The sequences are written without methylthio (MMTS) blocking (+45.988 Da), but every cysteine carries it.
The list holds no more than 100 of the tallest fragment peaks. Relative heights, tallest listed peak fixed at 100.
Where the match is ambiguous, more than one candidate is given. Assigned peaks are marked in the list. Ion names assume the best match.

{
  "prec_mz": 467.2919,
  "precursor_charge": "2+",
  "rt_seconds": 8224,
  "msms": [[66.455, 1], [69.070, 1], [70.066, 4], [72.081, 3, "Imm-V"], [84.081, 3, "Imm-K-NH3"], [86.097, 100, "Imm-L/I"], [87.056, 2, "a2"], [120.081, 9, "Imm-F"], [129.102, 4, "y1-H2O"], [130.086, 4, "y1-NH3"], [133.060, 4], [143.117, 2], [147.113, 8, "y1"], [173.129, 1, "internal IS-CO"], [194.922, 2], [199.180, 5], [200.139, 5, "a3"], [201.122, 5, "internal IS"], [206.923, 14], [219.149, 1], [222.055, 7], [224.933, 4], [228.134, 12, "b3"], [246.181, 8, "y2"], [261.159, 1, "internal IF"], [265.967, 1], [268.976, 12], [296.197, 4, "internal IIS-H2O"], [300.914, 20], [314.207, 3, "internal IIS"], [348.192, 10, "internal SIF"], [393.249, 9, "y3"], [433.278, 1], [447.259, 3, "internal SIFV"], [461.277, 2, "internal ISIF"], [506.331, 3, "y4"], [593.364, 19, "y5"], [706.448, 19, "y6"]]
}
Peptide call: GGIISIFVK
Estimated probability: 99%
Modified residues: none
Elemental formula: C45H76N10O11
Calculated monoisotopic mass: 932.5695 Da
Precursor mass error: -0.3 ppm
Bonds covered: 6 of 8
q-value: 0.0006
Protein's organism: Saccharomyces cerevisiae
Observed mass: 932.569 Da
Order taken from the database: G1-I3

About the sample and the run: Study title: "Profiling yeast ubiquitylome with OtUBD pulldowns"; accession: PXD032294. The sample derives from Saccharomyces cerevisiae. Conditions of this sample: material: whole cell lysate, affinity pulldown eluate; medium: YPD; time: mid-exponential phase. Protease for the digest: trypsin. Acquisition was done on Q Exactive.